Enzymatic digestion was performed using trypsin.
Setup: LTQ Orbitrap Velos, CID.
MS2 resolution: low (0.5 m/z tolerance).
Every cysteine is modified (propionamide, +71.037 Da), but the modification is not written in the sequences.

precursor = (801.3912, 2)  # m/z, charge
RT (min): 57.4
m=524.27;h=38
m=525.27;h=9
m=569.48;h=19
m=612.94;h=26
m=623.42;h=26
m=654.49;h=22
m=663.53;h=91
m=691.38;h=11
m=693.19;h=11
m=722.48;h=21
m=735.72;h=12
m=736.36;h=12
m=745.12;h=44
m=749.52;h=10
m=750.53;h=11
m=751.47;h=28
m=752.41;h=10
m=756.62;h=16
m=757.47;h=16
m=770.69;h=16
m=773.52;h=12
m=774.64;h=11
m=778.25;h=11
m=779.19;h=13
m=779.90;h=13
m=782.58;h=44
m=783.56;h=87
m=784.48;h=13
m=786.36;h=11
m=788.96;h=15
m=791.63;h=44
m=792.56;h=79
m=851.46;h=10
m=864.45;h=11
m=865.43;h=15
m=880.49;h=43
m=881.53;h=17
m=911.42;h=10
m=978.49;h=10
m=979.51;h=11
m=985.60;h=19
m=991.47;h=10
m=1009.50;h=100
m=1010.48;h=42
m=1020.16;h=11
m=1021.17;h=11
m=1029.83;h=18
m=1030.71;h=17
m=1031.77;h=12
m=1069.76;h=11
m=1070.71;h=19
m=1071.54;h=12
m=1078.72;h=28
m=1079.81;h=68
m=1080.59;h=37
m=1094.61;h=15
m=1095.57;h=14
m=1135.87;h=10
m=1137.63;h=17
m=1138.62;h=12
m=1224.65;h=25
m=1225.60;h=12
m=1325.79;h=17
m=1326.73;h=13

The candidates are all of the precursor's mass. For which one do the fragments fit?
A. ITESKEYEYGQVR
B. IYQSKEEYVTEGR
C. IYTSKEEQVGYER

Answer: C

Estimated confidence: secure
Fragment assignments: {"y4": 524.27, "y4 iso1": 525.27, "y9²⁺": 569.48, "y10²⁺": 612.94, "y5": 623.42, "y11²⁺": 663.53, "b6": 722.48, "y12²⁺": 745.12, "y6": 751.47, "y6 iso1": 752.41, "precursor-H2O²⁺": 792.56, "b7": 851.46, "y7": 880.49, "y7 iso1": 881.53, "b8": 979.51, "y8": 1009.50, "y8 iso1": 1010.48, "b9": 1078.72, "y9": 1137.63, "y9 iso1": 1138.62, "y10": 1224.65, "y10 iso1": 1225.60, "y11": 1325.79, "y11 iso1": 1326.73}